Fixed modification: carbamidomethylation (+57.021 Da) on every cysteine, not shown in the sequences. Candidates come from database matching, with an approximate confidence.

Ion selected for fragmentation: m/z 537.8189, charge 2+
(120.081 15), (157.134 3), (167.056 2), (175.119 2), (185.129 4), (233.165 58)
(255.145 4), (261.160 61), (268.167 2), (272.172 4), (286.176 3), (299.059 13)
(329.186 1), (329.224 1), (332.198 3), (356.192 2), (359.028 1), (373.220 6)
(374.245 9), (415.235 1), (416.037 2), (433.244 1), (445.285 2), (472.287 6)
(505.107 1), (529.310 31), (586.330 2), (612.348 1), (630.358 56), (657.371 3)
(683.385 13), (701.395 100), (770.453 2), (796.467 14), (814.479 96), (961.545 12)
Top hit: LFIATGVTPR (prob. 0.99)
PTMs: none
Formula: C50H83N13O13
Theoretical neutral mass: 1073.6233 Da
Precursor mass error: -0.1 ppm
Matched intensity: 94%
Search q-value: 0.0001
Organism: Trichoplusia ni
Stretches of unproven order: none
Interpreted peaks: y7 (701.40), y8 (814.48), b2 (261.16), a2 (233.17), y6 (630.36), y5 (529.31), immonium F (120.08), y8-H2O (796.47), y7-H2O (683.39), y9 (961.55), b3 (374.25), y4 (472.29), y3 (373.22), y2 (272.17), y2-NH3 (255.15), internal IA (185.13), internal FIA (332.20), internal IAT (286.18), internal IA-CO (157.13), b4 (445.29), y3-NH3 (356.19), internal IAT-H2O (268.17), y1 (175.12), internal FIAT (433.24), y6-H2O (612.35)

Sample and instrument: The study's record names Spodoptera frugiperda and Trichoplusia ni. Sample details: strain: High Five; material: cells; extract: tryptic peptides, high pH reversed-phase prefractionated; method: MaxQuant Andromeda peak list, HCD FTMS. enzyme=trypsin. Fragment peaks have been charge-reduced to 1+ wherever their charge could be determined.